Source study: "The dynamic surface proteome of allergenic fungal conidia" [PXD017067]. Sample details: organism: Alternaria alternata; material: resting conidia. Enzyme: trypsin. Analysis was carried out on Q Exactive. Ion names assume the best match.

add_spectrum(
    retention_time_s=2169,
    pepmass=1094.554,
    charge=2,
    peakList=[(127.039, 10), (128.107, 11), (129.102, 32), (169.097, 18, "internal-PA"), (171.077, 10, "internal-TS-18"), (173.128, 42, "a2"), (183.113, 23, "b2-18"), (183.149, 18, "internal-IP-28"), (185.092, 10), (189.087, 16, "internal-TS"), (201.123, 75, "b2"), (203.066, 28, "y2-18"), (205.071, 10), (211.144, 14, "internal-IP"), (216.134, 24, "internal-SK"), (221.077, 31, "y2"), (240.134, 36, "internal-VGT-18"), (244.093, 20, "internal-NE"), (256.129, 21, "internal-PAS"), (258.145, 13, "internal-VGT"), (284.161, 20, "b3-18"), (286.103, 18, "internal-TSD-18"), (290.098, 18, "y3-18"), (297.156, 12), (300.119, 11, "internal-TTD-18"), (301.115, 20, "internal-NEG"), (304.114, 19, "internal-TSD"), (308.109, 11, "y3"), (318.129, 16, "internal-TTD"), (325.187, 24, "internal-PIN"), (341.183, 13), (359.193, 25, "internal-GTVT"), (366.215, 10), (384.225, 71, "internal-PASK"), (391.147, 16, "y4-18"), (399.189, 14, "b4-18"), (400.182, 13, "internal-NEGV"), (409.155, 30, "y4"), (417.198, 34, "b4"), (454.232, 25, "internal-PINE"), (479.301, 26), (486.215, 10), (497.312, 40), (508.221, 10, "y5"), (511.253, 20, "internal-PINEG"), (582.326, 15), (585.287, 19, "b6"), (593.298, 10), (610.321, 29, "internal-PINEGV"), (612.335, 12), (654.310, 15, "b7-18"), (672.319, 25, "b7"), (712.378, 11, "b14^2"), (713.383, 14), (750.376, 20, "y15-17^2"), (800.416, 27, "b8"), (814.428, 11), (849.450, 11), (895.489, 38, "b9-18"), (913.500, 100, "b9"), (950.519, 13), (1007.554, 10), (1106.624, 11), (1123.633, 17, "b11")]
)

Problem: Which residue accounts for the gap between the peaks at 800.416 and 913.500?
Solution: Difference 113.084, in line with leucine or isoleucine (L/I) (residue mass 113.084).

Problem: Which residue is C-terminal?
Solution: Serine (S)

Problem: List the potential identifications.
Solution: VTTDPASKIPINEGVGTVTSDS
How sure: almost certain
Not ruled out: none